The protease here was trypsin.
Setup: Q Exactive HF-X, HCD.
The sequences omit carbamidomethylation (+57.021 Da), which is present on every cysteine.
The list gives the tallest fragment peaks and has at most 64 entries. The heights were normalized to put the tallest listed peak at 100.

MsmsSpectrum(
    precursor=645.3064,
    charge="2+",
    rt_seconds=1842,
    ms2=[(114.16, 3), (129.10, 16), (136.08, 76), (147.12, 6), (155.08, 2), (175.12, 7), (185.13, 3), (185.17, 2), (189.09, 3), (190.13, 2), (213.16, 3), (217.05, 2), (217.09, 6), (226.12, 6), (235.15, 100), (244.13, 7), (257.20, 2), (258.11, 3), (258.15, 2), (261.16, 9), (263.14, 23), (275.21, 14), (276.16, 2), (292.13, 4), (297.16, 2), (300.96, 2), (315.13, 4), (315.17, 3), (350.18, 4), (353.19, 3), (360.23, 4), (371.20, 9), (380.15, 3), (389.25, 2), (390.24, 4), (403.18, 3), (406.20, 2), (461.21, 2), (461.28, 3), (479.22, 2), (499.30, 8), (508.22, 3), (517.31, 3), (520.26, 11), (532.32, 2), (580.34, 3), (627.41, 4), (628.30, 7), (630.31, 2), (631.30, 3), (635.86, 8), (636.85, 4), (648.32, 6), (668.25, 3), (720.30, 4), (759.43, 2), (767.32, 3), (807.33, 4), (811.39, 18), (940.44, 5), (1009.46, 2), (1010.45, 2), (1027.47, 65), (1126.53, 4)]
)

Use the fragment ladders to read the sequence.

Precursor m/z = 645.3064, charge = 2+, neutral mass = 1288.598 Da.

y ladder (C-terminus first), start = water + proton (19.018):
y1 147.12: +128.10 = K
y2 261.16: +114.04 = N
y3 360.23: +99.07 = V
y4 520.26: +160.03 = C(+57.02)
y5 648.32: +128.06 = Q
y6 811.39: +163.07 = Y
y7 940.44: +129.05 = E
y8 1027.47: +87.03 = S
y9 1126.53: +99.06 = V
From the last y ion to the intact peptide (MH+): 163.08 = Y

b-ion series, N-terminus onward, starting at 1.007 (a proton):
b2 263.14: +262.13 = maybe V + Y; order not shown
b3 350.18: +87.04 = S
b4 479.22: +129.04 = E

The peptide assignment is YVSEYQCVNK, for which the calculated mass is 1288.576 Da.

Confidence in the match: 99%
What each peak is:
- 235.15: a2
- 136.08: Imm-Y
- 1027.47: y8
- 263.14: b2
- 811.39: y6
- 129.10: y1-H2O
- 520.26: y4
- 261.16: y2
- 244.13: y2-NH3
- 648.32: y5
- 217.09: int. SE
- 147.12: y1
- 940.44: y7
- 1126.53: y9
- 350.18: b3
- 292.13: int. YQ
- 360.23: y3
- 189.09: int. SE-CO
- 380.15: int. SEY
- 631.30: y5-NH3
- 508.22: int. SEYQ
- 1009.46: y8-H2O
- 461.21: b4-H2O
- 406.20: y6++
- 479.22: b4